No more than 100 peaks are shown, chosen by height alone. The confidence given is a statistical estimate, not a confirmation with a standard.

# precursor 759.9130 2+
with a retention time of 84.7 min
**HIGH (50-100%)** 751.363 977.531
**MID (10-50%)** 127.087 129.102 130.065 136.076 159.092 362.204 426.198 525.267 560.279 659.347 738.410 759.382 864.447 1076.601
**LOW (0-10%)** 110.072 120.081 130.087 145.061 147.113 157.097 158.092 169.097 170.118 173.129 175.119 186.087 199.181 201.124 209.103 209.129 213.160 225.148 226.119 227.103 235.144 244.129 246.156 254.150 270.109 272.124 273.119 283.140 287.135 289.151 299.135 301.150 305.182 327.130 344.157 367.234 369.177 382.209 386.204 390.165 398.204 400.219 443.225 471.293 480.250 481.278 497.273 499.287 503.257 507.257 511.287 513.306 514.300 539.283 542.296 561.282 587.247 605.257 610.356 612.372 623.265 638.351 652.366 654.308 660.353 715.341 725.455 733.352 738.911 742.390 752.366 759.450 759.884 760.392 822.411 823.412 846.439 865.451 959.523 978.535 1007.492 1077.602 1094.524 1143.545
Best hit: VGDK(carb)VLLPEYGGTK 90%
Error: +1.6 ppm; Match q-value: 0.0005; Organism: Homo sapiens; Observed mass: 1517.811 Da
Peak annotations:
129.10,a2
130.09,y1-NH3
136.08,Imm-Y
147.11,y1
157.10,b2
213.16,VL internal
227.10,PE internal
244.13,a3
272.12,b3
287.14,DK(carb) internal
305.18,y3
344.16,GDK(carb) internal
362.20,y4
386.20,DK(carb)V internal
390.17,PEY internal
426.20,b4-NH3
443.23,b4
499.29,DK(carb)VL internal
507.26,y5-H2O
514.30,a5
525.27,y5
542.30,b5
605.26,PEYGGT internal
638.35,b6-NH3
654.31,y6
733.35,y7-H2O
751.36,y7
752.37,y7 13C
846.44,y8-H2O
864.45,y8
865.45,y8 13C
959.52,y9-H2O
977.53,y9
978.54,y9 13C
1076.60,y10
1077.60,y10 13C

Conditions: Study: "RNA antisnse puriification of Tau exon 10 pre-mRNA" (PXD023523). The sample material stems from Homo sapiens. The sample: strain: SH-SY5Y; material: cells; genotype: stably expressing Tau minigene; treatment: GAPDH mRNA probe pull-down (control); extract: RNA antisense purification after UV crosslinking. Cleavage enzyme: trypsin. Fragmentation: HCD; instrument: Q Exactive HF.